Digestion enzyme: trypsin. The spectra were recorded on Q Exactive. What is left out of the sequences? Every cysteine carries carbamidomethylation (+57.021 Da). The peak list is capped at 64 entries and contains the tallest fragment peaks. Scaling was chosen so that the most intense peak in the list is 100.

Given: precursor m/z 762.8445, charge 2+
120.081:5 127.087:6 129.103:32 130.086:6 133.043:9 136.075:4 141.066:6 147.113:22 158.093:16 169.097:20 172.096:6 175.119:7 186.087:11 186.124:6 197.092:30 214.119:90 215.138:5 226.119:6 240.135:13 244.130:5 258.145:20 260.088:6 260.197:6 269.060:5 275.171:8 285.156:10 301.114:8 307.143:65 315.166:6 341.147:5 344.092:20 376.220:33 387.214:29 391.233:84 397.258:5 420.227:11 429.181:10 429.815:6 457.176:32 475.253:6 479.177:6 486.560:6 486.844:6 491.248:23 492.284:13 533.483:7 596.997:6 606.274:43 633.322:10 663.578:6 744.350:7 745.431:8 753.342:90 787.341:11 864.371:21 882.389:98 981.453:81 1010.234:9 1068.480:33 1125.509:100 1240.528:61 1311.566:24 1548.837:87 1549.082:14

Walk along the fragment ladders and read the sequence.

At charge 2+, a precursor m/z of 762.8445 gives a neutral mass of 1523.674 Da.

y ladder, read from the C-terminal end, beginning with water plus a proton (19.018):
y1 147.113: +128.095 = K
y2 275.171: +128.058 = Q
y3 376.220: +101.049 = T
y4 491.248: +115.028 = D
y5 606.274: +115.026 = D
y6 753.342: +147.068 = F
y7 882.389: +129.047 = E
y8 981.453: +99.064 = V
y9 1068.480: +87.027 = S
y10 1125.509: +57.029 = G
y11 1240.528: +115.019 = D
y12 1311.566: +71.038 = A
Interval from the last y ion to the full peptide (MH+): 213.12 = a gap that may be G + R, or N + V (this step gives no order)

Take a proton (1.007) as the start and read the b series from the N-terminus:
b2 214.119: +213.112 = a gap that may be G + R, or N + V (this step gives no order)
b3 285.156: +71.037 = A

So far the sequence reads <gap 213.112>ADGSVEFDDTQK, with masses in place of the unread parts.

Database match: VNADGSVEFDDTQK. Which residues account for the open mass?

213.112 Da is VN, whose residues add up to 213.111.
The whole peptide comes to 1523.674 Da, against 1523.674 measured.

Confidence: very high, 99%
Peak assignments: y10 1125.509 | y7 882.389 | y6 753.342 | b2 214.119 | y8 981.453 | y11 1240.528 | y5 606.274 | y3 376.220 | y9 1068.480 | y1-18 129.103 | b2-17 197.092 | y12 1311.566 | y4 491.248 | y1 147.113 | y7-18 864.371 | y2-17 258.145 | int(NA-28) 158.093 | int(NA) 186.087 | b3 285.156 | int(NAD) 301.114 | y2 275.171 | int(DGS) 260.088 | y1-17 130.086 | a2 186.124 | int(FDDT) 479.177 | int(GSV-18) 226.119 | immonium F 120.081 | int(GSV) 244.130